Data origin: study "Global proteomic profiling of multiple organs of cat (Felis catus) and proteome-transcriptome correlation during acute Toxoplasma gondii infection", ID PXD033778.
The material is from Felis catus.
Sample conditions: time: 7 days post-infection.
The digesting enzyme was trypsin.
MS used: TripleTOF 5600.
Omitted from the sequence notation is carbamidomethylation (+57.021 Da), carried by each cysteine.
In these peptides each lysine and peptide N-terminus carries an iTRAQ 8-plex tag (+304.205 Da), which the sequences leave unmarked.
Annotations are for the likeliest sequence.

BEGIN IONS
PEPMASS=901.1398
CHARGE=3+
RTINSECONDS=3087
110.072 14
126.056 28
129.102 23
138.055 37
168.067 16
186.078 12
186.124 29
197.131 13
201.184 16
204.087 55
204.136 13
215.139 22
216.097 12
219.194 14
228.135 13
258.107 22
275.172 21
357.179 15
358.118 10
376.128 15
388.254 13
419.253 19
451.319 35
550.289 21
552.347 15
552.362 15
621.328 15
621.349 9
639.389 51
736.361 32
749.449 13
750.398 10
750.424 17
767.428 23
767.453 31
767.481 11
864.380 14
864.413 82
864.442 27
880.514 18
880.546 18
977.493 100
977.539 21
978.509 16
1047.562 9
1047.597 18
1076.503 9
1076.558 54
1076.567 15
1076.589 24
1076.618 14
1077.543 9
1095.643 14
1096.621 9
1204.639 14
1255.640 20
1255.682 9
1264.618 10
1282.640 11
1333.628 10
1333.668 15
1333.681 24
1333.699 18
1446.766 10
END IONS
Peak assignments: 358.118 (int(CSQ-H2O)) | 376.128 (int(CSQ)) | 419.253 (b(1)) | 451.319 (y(1)) | 550.289 (b(2)) | 552.362 (y(2)) | 621.328 (b(3)) | 639.389 (y(3)) | 736.361 (b(4)) | 749.449 (y(4)-H2O) | 750.424 (y(4)-NH3) | 767.453 (y(4)) | 864.413 (b(5)) | 880.546 (y(5)) | 977.493 (b(6)) | 1076.567 (b(7)) | 1095.643 (y(7)) | 1204.639 (b(8)) | 1255.682 (y(8)) | 1333.668 (b(9)) | 1446.766 (b(10))
First choice: NMADQIVQEICSQIQSTK, very strong, 99%
Calculated monoisotopic mass: 2700.4036 Da
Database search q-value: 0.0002
Source protein: Transketolase (TKT, A0ABI7YVR3)